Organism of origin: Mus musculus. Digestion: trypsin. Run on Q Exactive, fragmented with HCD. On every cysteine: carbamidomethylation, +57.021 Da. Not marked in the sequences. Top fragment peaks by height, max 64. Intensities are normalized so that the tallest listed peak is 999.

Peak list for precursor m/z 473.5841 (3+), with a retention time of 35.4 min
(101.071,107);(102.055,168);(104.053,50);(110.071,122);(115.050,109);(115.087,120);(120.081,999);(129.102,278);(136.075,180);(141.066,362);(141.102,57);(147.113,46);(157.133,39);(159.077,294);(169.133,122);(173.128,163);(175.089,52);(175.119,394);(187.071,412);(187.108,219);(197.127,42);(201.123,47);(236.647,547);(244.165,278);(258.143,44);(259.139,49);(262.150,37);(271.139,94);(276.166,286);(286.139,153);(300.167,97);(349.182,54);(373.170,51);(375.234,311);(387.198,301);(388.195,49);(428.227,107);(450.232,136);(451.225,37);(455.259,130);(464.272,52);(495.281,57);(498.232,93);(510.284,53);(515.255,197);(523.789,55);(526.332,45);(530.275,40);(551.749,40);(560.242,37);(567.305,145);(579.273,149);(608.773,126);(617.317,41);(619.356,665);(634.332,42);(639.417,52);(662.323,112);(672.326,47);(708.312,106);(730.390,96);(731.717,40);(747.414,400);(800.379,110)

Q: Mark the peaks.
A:
- 120.081: F immonium
- 619.356: y5
- 236.647: y4^2
- 187.071: b2
- 747.414: y6
- 175.119: y1
- 375.234: y3
- 387.198: int. SGK(+114.04)
- 159.077: a2
- 276.166: y2
- 187.108: int. VS
- 515.255: int. SGK(+114.04)Q
- 173.128: int. VT-CO
- 286.139: b3
- 567.305: y9^2
- 455.259: y4-NH3
- 169.133: int. PV-CO
- 101.071: Q immonium
- 428.227: int. GK(+114.04)Q
- 300.167: int. GK(+114.04)
- 730.390: y6-NH3
- 495.281: y7^2
- 523.789: y8^2
- 373.170: b4
- 259.139: y2-NH3
- 672.326: b6
- 201.123: int. VT
- 258.143: a3
- 197.127: int. PV

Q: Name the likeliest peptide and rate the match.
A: ADVSGK(+114.04)QFPVTR (99%)

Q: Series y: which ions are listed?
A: y1, y2, y3, y4, y5, y6, y7, y8 and y9.

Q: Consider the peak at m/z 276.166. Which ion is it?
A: The signal at m/z 276.166 is annotated y2: the last 2 residues (TR), charge 1+.